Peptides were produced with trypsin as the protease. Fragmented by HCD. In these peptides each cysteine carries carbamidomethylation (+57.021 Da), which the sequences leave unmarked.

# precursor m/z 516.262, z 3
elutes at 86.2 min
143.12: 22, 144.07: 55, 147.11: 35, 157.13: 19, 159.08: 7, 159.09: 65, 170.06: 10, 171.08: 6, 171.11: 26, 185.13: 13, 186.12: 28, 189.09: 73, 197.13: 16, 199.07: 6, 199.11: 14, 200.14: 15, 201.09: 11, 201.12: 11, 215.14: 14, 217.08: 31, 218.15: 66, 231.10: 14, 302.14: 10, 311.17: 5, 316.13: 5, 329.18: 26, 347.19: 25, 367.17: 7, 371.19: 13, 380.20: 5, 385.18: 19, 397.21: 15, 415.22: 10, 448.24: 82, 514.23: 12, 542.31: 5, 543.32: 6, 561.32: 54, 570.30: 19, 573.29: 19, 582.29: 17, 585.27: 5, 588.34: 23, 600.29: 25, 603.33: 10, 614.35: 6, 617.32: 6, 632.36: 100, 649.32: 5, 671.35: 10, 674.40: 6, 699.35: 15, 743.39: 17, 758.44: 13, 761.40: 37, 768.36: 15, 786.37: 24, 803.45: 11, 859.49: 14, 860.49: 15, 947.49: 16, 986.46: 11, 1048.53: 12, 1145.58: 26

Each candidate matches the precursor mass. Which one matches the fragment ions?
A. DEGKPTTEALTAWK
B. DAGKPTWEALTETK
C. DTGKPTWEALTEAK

C, DTGKPTWEALTEAK. Series b and y, matched ions: 1 for A, 1 for B and 15 for C.

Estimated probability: 99%
Ion assignments: 632.36 [y6]; 448.24 [y4]; 189.09 [a2]; 218.15 [y2]; 159.09 [imm. W]; 561.32 [y5]; 761.40 [y7]; 147.11 [y1]; 217.08 [b2]; 186.12 [internal GK]; 1145.58 [y10]; 171.11 [internal PT-CO]; 329.18 [y3-H2O]; 347.19 [y3]; 600.29 [b6]; 786.37 [b7]; 573.29 [y10++]; 157.13 [internal AL-CO]; 385.18 [internal PTW]; 743.39 [y7-H2O]; 582.29 [b6-H2O]; 947.49 [y8]; 197.13 [internal LT-H2O]; 200.14 [y2-H2O]; 768.36 [b7-H2O]; 215.14 [internal LT]; 199.11 [internal PT]; 231.10 [internal TE]; 185.13 [internal AL]; 1048.53 [y9]; 986.46 [b9]; 201.12 [y2-NH3]; 201.09 [internal EA]; 302.14 [internal TEA]; 415.22 [internal EALT]; 159.08 [internal TG]; 543.32 [y5-H2O]; 199.07 [b2-H2O]; 614.35 [y6-H2O]; 585.27 [internal PTWEA]; 316.13 [internal WE]